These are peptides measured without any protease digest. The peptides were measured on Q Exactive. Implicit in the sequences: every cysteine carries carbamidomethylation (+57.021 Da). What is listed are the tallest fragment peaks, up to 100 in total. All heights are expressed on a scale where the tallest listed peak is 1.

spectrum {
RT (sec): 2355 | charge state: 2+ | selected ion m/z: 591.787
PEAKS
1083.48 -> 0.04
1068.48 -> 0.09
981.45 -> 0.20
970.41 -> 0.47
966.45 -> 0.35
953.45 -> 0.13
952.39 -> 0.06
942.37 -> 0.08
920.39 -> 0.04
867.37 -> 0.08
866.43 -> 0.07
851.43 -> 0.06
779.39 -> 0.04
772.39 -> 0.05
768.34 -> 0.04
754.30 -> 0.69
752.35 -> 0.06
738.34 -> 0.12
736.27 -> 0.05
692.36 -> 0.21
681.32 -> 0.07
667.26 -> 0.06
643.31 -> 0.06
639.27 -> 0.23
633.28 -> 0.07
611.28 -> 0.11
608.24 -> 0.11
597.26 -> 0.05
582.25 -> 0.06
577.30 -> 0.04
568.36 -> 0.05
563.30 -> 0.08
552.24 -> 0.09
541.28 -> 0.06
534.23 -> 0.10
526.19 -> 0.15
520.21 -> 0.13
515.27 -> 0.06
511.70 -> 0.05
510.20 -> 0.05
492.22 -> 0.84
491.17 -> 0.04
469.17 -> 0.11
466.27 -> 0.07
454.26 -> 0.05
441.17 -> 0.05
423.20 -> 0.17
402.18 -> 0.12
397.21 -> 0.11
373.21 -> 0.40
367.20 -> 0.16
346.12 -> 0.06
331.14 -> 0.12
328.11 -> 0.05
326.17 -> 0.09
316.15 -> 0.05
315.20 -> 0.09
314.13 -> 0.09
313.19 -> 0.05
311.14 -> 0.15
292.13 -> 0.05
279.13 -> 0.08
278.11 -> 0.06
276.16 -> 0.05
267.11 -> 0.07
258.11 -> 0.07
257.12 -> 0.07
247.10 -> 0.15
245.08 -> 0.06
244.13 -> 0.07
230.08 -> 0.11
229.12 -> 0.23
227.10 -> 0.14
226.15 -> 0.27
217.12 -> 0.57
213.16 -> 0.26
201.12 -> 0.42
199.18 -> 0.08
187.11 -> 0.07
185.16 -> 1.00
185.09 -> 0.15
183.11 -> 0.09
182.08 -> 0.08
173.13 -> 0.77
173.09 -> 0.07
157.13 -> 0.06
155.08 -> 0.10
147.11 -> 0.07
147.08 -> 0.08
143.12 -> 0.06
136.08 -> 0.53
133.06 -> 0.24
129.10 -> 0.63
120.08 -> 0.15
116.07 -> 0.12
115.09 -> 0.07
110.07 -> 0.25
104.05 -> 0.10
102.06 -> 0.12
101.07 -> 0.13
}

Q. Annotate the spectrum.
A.
| m/z | ion |
|---|---|
| 102.06 | y1-18 |
| 110.07 | immonium H |
| 185.16 | a2 |
| 213.16 | b2 |
| 217.12 | y2 |
| 314.13 | y3-18 |
| 316.15 | ISD internal |
| 326.17 | IDP internal |
| 397.21 | b4-18 |
| 423.20 | HGID internal |
| 469.17 | SDEH internal |
| 681.32 | b6 |
| 738.34 | b7 |
| 768.34 | y7 |
| 851.43 | b8 |
| 952.39 | y9-18 |
| 966.45 | b9 |
| 970.41 | y9 |
| 1083.48 | y10 |

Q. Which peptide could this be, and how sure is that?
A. VISDEHGIDPT 99%

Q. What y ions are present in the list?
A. y2, y7, y9 and y10.

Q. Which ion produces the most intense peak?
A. Assignment for m/z 185.16: a2, i.e. the first 2 residues (VI), charge 1+, minus CO.

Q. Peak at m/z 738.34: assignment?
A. m/z 738.34 is assigned as b7, that is, the first 7 residues (VISDEHG), charge 1+.

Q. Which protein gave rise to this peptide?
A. Tubulin beta-4A chain (Tubb4a, Q9D6F9), residues 23 to 33; number of other genes with the same peptide: 4.